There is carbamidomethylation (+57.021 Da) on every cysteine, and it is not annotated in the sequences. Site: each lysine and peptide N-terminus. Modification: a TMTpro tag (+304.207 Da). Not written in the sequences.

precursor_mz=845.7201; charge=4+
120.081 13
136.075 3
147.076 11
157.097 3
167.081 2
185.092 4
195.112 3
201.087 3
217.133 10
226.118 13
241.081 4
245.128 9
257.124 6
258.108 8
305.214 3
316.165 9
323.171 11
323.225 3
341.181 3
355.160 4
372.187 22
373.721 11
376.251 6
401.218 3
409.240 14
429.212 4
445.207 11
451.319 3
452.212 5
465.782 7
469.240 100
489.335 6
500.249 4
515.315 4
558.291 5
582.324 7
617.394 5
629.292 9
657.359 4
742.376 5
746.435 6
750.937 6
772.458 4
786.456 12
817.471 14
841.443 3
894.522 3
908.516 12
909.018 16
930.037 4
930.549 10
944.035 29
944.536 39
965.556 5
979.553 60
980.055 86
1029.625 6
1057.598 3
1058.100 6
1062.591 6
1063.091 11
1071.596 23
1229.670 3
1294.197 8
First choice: ALQEALVLSDRAPFAAPSPFAELVLPPQQ
Confidence: 0.99
Modifications: only the fixed ones
Chemical formula: C150[13C]7H248N36[15N]2O44
Precursor error: +0.0 ppm
Share of listed intensity explained: 87%
Protein: Thymidine phosphorylase (TYMP, P19971)
Observed mass: 3378.851 Da
Stretches of unproven order: L8-R11, P13-F14, P17-S18, P19-V24, P27-Q28
Assignments: 120.08: imm. F | 147.08: y1 | 157.10: internal PS-CO | 167.08: internal PS-H2O | 185.09: internal PS | 195.11: internal PP | 201.09: internal EA | 217.13: internal PF-CO | 226.12: internal PQ | 245.13: internal PF | 257.12: y2-H2O | 258.11: y2-NH3 | 305.21: whole tag | 316.17: internal APF | 323.17: internal PPQ | 355.16: y3-NH3 | 372.19: y3 | 376.25: b1 | 429.21: internal PSPF | 445.21: internal PFAE | 452.21: y4-NH3 | 469.24: y4 | 489.34: b2 | 500.25: internal PSPFA | 558.29: internal PFAEL | 582.32: y5 | 617.39: b3 | 629.29: internal PSPFAE | 657.36: internal PFAELV | 746.44: b4 | 750.94: b11^2+ | 786.46: b12^2+ | 817.47: b5 | 908.52: b14^2+ | 909.02: b14^2+ iso1 | 930.55: b6 | 944.04: b15^2+ | 944.54: b15^2+ iso1 | 979.55: b16^2+ | 980.06: b16^2+ iso1 | 1029.63: b7 | 1062.59: b18-H2O^2+ | 1063.09: b18-NH3^2+ | 1071.60: b18^2+

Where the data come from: The sample derives from Homo sapiens. The protease used was trypsin. Instrument: Orbitrap Exploris 480, HCD.